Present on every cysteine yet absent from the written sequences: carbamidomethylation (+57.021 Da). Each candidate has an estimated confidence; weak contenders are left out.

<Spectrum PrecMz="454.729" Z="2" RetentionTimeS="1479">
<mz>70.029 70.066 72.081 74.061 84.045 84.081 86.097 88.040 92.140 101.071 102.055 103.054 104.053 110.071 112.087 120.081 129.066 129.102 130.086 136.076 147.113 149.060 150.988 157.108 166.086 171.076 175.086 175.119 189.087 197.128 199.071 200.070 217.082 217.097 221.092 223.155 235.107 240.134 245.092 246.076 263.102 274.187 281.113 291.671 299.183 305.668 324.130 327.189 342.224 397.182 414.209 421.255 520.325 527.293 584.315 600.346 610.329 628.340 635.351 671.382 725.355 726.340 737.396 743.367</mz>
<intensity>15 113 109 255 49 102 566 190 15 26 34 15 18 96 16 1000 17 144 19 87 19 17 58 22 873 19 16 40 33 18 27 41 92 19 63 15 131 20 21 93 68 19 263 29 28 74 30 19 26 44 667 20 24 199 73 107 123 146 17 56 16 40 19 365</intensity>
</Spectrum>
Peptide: RAADLTDF
ID confidence: 0.99
Modified residues: none | Calculated monoisotopic mass: 907.4399 Da | Intensity explained: 74% | Bond coverage: 5 of 7 | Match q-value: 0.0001 | Protein: short-chain-enoyl-CoA hydratase (crt, C7G753) | Position in protein: 260-267 | Species: Roseburia intestinalis | Observed mass: 907.443 Da | Order not fixed by the main ion series: R1-A3
Ion assignments: immonium T 74.061, immonium L/I 86.097, immonium D 88.040, immonium R-NH3 112.087, immonium F 120.081, y1 166.086, internal TD-CO 189.087, internal TD-H2O 199.071, internal TD 217.082, y2-H2O 263.102, y2 281.113, b3 299.183, b6-H2O++ 305.668, b4-NH3 397.182, b4 414.209, b5 527.293, a6 600.346, b6-H2O 610.329, b6 628.340, b7-H2O 725.355, b7-NH3 726.340, b7 743.367

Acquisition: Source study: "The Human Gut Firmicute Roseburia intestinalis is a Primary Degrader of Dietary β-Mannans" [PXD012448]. The origin of the sample is Roseburia intestinalis L1-82. Sample conditions: strain: L1-82; genome: PRJNA30005; medium: YCFA with 0.5% glucose; time: mid-exponential phase. Digestion enzyme: trypsin. Instrument: Q Exactive; fragmentation: HCD.